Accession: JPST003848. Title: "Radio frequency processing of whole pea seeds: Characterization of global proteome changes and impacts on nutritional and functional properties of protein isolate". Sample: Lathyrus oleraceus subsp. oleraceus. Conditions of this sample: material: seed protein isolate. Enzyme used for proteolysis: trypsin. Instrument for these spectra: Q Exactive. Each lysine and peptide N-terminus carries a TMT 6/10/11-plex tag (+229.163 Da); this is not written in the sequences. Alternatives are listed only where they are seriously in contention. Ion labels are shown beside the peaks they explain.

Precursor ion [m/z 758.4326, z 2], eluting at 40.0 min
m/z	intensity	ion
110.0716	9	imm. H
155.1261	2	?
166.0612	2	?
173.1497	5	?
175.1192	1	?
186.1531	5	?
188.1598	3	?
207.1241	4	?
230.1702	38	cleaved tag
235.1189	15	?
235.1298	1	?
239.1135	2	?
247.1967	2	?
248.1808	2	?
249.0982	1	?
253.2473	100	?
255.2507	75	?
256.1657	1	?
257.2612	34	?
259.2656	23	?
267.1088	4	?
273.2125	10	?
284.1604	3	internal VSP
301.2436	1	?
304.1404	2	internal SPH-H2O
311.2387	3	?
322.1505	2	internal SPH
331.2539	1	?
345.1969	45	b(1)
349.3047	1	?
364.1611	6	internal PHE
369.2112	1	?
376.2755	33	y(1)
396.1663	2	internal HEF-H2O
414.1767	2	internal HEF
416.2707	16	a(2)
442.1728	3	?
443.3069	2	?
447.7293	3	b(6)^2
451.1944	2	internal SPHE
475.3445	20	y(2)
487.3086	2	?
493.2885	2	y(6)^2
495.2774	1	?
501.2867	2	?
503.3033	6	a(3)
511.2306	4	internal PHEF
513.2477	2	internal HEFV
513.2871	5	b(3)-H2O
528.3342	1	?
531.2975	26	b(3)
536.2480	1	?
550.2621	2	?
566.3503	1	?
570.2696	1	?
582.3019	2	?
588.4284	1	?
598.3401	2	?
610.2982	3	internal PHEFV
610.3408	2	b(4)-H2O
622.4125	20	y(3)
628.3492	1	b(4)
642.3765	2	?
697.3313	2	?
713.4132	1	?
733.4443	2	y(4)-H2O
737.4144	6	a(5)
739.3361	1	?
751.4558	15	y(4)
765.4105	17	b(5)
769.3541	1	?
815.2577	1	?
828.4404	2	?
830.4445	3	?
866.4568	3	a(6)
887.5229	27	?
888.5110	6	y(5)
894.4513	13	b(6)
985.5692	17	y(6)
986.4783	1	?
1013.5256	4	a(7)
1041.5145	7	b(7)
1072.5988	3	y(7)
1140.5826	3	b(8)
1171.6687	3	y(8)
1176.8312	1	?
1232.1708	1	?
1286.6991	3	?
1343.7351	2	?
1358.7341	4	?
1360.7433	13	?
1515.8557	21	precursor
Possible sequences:
  DVSPHEFVK | 99%
PTMs: only the fixed ones; Elemental formula: C64[13C]8H112N14[15N]2O19; Calculated monoisotopic mass: 1514.8499 Da; Bond coverage: 8 of 8; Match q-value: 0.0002; Measured neutral mass: 1514.851 Da